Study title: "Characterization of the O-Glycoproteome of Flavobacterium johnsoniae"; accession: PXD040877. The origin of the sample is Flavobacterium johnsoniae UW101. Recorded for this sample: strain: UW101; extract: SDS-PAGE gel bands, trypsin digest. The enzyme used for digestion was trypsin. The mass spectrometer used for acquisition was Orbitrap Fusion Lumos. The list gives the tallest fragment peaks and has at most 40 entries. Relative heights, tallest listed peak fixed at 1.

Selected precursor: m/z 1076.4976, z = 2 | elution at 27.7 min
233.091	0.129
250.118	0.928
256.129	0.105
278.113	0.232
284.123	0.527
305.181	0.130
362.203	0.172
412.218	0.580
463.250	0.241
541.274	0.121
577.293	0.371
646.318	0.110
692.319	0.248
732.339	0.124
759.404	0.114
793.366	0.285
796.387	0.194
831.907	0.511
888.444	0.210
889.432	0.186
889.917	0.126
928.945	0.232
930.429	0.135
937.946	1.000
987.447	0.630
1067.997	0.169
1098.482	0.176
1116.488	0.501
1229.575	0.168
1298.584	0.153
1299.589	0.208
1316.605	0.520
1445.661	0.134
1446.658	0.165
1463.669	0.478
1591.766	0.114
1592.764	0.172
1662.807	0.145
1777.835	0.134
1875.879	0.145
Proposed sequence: NYPN(+0.98)AKFSIEGHTDNTGSAK
Confidence: 0.99
Precursor error: -2.9 ppm; Matched intensity: 88%; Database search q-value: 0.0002; Order not shown by the fragments: N1-Y2, S18-K20
Explained peaks:
233.091	0.129 = unassigned
250.118	0.928 = a_2+
256.129	0.105 = unassigned
278.113	0.232 = b_2+
284.123	0.527 = int. PN(+0.98)A
305.181	0.130 = y_3+
362.203	0.172 = y_4+
412.218	0.580 = int. PN(+0.98)AK
463.250	0.241 = y_5+
541.274	0.121 = unassigned
577.293	0.371 = y_6+
646.318	0.110 = int. PN(+0.98)AKFS
692.319	0.248 = y_7+
732.339	0.124 = y_14++
759.404	0.114 = unassigned
793.366	0.285 = y_8+
796.387	0.194 = y_15++
831.907	0.511 = y_16++
888.444	0.210 = unassigned
889.432	0.186 = unassigned
889.917	0.126 = unassigned
928.945	0.232 = y_18-H2O++
930.429	0.135 = y_9+
937.946	1.000 = y_18++
987.447	0.630 = y_10+
1067.997	0.169 = unassigned
1098.482	0.176 = y_11-H2O+
1116.488	0.501 = y_11+
1229.575	0.168 = y_12+
1298.584	0.153 = y_13-H2O+
1299.589	0.208 = y_13-NH3+
1316.605	0.520 = y_13+
1445.661	0.134 = y_14-H2O+
1446.658	0.165 = y_14-NH3+
1463.669	0.478 = y_14+
1591.766	0.114 = y_15+
1592.764	0.172 = y_15+ M+1
1662.807	0.145 = y_16+
1777.835	0.134 = y_17+
1875.879	0.145 = unassigned